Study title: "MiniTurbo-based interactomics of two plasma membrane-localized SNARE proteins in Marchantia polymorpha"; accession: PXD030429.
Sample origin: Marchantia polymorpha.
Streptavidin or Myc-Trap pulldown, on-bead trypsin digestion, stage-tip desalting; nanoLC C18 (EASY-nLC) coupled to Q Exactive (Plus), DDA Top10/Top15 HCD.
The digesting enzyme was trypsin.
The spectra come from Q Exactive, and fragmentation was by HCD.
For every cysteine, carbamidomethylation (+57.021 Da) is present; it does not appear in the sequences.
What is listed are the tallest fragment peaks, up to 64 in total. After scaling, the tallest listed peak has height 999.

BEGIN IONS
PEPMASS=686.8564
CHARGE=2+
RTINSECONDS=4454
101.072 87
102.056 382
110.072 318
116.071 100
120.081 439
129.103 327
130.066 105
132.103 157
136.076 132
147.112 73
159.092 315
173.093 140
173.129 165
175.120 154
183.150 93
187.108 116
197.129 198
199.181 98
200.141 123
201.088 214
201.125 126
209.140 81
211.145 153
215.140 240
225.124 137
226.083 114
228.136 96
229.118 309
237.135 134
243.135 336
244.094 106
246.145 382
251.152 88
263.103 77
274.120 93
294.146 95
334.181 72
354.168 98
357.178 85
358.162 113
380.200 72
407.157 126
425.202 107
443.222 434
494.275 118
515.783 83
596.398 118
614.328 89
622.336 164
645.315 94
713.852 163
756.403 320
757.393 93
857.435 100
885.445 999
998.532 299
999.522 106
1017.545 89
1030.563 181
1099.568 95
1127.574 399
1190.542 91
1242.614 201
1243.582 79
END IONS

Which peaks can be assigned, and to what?
132.103 is y1 | 246.145 is y2 | 614.328 is b6 | 756.403 is b8 | 885.445 is b9 | 443.222 is b9 2+ | 998.532 is b10 | 1127.574 is b11 | 228.136 is y2-H2O | 229.118 is y2-NH3 | 357.178 is y3-H2O | 358.162 is y3-NH3 | 334.181 is b7-H2O 2+ | 102.056 is imm E

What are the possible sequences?
RAGELSAAELENL
P(correct): 99%